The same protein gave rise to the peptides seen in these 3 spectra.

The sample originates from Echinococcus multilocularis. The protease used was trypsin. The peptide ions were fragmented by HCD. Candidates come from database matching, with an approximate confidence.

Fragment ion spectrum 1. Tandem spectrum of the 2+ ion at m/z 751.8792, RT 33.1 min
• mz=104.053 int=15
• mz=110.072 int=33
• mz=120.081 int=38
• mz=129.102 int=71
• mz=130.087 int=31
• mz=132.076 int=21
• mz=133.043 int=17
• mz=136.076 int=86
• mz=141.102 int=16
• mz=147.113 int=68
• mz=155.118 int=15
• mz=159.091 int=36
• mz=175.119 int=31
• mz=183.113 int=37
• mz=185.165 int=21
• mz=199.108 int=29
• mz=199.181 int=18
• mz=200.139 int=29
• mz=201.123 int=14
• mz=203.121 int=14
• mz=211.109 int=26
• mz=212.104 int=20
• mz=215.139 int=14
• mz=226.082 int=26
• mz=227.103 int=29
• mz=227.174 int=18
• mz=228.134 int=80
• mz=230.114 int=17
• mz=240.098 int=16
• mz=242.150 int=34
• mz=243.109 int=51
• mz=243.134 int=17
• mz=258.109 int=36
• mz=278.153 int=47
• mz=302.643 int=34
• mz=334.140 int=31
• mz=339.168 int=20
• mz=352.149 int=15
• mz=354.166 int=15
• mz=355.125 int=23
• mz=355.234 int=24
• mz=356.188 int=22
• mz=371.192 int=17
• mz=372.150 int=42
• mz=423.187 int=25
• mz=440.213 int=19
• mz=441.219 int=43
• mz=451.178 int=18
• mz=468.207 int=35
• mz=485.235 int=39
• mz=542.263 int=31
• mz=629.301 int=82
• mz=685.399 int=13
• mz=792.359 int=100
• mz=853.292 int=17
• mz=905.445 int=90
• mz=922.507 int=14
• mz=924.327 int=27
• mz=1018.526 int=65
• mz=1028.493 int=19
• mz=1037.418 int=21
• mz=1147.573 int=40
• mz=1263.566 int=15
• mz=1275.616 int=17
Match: INQEILYSTYMK
Match probability: 99%
Interpreted peaks: y6 = 792.359; y7 = 905.445; Y immonium = 136.076; y5 = 629.301; b2 = 228.134; y1-H2O = 129.102; y1 = 147.113; y8 = 1018.526; int NQ = 243.109; y2 = 278.153; y3 = 441.219; int NQE = 372.150; y9 = 1147.573; b4 = 485.235; int QE = 258.109; b4-NH3 = 468.207; int YST-H2O = 334.140; y1-NH3 = 130.087; y4 = 542.263; a2 = 200.139; b2-NH3 = 211.109; b3 = 356.188; b3-NH3 = 339.168; int IL-CO = 199.181; int IL = 227.174; y10 = 1275.616; int QEI = 371.192; int QE-CO = 230.114; int EI = 243.134; int QE-H2O = 240.098; M immonium = 104.053; int YST = 352.149; int EI-CO = 215.139

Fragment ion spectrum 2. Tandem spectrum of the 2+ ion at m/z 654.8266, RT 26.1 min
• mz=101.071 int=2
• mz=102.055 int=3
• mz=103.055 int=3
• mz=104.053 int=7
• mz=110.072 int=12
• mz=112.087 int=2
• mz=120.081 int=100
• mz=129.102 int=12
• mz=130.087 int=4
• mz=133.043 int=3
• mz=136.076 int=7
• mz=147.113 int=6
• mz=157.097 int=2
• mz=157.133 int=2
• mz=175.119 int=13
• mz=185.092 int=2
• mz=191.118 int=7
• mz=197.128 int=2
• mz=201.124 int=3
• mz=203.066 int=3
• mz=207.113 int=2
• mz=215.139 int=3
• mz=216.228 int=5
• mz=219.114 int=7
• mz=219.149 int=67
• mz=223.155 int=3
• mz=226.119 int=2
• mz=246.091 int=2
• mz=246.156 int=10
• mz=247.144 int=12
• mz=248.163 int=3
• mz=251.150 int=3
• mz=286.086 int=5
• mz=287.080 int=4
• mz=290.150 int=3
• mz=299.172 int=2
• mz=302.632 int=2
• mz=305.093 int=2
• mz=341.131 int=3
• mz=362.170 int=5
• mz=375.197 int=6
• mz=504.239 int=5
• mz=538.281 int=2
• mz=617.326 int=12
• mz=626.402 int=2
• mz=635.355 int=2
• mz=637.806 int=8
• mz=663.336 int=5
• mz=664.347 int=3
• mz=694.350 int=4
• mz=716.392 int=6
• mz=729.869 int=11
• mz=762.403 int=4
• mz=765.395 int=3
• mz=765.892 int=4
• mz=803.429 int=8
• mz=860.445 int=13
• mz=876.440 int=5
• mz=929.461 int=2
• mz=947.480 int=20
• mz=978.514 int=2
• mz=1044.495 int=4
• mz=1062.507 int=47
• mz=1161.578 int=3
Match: FVDSGSVIEEAR
Match probability: 99%
Interpreted peaks: F immonium = 120.081; a2 = 219.149; y10 = 1062.507; y9 = 947.480; y1 = 175.119; y8 = 860.445; b2 = 247.144; y5 = 617.326; y2 = 246.156; y7 = 803.429; y6 = 716.392; y3 = 375.197; y4 = 504.239; b3 = 362.170; y10-H2O = 1044.495; E immonium = 102.055; int DS = 203.066; y11 = 1161.578; R-NH3 immonium = 112.087; y9-H2O = 929.461

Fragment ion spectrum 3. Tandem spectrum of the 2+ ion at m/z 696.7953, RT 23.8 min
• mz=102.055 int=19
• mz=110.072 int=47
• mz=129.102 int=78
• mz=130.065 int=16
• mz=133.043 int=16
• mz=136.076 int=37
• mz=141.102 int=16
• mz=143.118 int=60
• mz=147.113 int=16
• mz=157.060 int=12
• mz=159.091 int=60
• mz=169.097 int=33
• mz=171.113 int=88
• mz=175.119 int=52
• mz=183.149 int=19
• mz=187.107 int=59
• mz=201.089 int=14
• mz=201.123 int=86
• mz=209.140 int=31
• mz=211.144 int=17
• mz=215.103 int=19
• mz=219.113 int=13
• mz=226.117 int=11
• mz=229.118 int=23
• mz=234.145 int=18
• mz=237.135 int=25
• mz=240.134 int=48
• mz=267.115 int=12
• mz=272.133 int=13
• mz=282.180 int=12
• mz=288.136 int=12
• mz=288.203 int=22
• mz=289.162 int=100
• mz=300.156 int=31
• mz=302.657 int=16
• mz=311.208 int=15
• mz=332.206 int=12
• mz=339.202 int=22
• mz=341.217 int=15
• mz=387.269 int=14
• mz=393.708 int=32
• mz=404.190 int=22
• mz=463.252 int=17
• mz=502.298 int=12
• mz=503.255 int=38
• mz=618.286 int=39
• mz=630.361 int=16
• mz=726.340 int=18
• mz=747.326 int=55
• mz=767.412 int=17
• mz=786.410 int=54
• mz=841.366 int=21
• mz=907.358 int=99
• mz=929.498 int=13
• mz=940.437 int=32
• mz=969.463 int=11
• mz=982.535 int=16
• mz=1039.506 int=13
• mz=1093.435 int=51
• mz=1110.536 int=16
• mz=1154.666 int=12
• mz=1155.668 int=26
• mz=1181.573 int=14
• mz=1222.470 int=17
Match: VAEWC(cam)EDVDNR
Match probability: 99%
Interpreted peaks: y2 = 289.162; y7 = 907.358; b2 = 171.113; a2 = 143.118; W immonium = 159.091; y6 = 747.326; y1 = 175.119; y8 = 1093.435; y5 = 618.286; y4 = 503.255; b3 = 300.156; y3 = 404.190; E immonium = 102.055; y9 = 1222.470; C(cam) immonium = 133.043; y2-NH3 = 272.133
Probable second peptide in the scan: LPAAVVDNGTGYSK/2 at m/z 696.36, with y1 = 147.113; b2 = 211.144; y2 = 234.145; b3 = 282.180; y7 = 726.340; y8 = 841.366; y9 = 940.437; y10 = 1039.506; y11 = 1110.536; y12 = 1181.573

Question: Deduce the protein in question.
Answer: Pyruvate kinase (EmuJ_001035200, A0A068YH36).

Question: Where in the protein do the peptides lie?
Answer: INQEILYSTYMK (283-294), FVDSGSVIEEAR (311-322), VAEWCEDVDNR (547-557).

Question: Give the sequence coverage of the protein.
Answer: The coverage comes to 35 of 672 residues, or 5%.